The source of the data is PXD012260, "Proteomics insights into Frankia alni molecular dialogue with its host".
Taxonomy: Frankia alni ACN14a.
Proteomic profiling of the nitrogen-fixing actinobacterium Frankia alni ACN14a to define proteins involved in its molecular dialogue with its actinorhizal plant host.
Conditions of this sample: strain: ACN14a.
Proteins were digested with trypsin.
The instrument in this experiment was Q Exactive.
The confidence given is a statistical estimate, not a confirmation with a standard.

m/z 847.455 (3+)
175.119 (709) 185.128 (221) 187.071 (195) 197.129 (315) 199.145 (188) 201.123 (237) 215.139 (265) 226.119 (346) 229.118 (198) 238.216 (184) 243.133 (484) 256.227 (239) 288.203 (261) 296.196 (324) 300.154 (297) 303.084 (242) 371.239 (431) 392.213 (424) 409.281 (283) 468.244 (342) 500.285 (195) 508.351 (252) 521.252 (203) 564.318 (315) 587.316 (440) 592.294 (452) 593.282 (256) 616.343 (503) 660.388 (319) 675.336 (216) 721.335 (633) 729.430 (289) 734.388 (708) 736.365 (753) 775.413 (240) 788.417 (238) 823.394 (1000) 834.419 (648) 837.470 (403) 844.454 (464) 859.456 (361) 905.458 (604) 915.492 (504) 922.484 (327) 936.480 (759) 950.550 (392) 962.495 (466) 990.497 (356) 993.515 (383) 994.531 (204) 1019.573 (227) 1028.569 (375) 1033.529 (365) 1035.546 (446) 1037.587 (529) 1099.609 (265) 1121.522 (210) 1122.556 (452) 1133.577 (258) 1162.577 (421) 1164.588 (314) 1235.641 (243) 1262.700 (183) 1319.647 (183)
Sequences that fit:
1. VVELAGLGQVAMAAMALADLGADVVR	90%
Chemical formula: C110H190N30O34S2
Matched intensity: 14%
Bonds covered: 8 of 25
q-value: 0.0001
Protein: Alpha-methylacyl-CoA racemase (2-methylacyl-CoA racemase) (FRAAL3468, Q0RK47)
Taxon: Frankia alni
Order not shown by the fragments: E3-M15, G21-V25
Assignments: {"y1": 175.119, "y9": 915.492, "y6": 616.343, "y8": 844.454, "y10": 1028.569, "y7": 729.430, "y11": 1099.609, "b2": 199.145}
Probable second peptide in the scan: PVVLVAEELSPAGLEVLSGDFELR (3+), giving b2 197.129, y2 288.203, b3 296.196, b4 409.281, b5 508.351, y4 564.318, y6 736.365, y7 823.394, b8 837.470, y8 936.480, y9 1035.546, b10 1037.587, y10 1164.588, b13 1262.700